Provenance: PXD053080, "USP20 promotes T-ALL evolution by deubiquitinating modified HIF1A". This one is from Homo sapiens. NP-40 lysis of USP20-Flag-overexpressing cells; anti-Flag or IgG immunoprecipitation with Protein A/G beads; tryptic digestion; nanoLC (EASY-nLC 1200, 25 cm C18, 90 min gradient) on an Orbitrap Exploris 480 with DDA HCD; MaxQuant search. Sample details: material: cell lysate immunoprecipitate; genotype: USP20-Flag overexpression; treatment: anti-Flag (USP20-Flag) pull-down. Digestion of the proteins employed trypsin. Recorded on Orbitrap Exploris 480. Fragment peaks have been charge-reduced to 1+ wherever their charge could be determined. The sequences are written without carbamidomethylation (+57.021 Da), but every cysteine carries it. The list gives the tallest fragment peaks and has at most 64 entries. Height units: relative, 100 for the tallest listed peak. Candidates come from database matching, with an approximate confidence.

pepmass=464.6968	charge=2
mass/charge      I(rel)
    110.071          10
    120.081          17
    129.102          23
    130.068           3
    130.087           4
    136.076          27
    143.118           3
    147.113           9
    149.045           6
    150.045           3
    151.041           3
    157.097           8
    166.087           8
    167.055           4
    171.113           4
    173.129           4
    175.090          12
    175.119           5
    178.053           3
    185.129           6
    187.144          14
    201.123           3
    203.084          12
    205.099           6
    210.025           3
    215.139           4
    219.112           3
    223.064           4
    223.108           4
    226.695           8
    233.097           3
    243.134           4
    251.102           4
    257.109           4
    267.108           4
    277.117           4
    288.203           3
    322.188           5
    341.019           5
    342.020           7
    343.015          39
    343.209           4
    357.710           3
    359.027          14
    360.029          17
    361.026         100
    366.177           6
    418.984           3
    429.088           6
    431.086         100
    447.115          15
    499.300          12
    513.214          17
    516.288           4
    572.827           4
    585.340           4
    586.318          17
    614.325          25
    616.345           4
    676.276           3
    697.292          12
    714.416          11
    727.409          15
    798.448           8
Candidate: HEVM(ox)YSF
Conf.: more likely than not
Lower-ranked matches: nothing close
Peaks accounted for:
110.071  H immonium
120.081  F immonium
136.076  Y immonium
166.087  y1
257.109  b4++
267.108  b2
366.177  b3
513.214  b4
676.276  b5